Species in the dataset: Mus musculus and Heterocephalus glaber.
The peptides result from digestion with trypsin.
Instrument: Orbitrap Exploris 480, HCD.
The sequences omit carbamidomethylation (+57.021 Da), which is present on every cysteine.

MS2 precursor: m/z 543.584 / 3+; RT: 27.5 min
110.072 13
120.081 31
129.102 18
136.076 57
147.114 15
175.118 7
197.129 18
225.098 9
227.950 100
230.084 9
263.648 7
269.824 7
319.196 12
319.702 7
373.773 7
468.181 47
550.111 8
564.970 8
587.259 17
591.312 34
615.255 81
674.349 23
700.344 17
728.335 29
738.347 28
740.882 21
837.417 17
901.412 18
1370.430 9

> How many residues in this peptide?
Residues: 14.

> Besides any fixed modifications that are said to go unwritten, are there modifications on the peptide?
Yes, oxidation on M8.

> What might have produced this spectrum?
HSENFLYM(ox)GSQTAK
Estimated confidence: 99%

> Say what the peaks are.
mz,ion
110.072,imm H
120.081,imm F
129.102,y1-H2O
136.076,imm Y
147.114,y1
225.098,b2
319.196,y3
468.181,b4
587.259,a5
591.312,y6
615.255,b5
674.349,y7-CH4SO
700.344,a6
728.335,b6
738.347,y7
837.417,y8-CH4SO
901.412,y8

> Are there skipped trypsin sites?
No site was missed.

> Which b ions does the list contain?
b2, b4, b5 and b6.

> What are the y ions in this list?
y1, y3, y6, y7 and y8.

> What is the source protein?
Glycine N-acyltransferase-like protein (LOC101711412, G5AP41, Heterocephalus glaber), residues 127 to 140.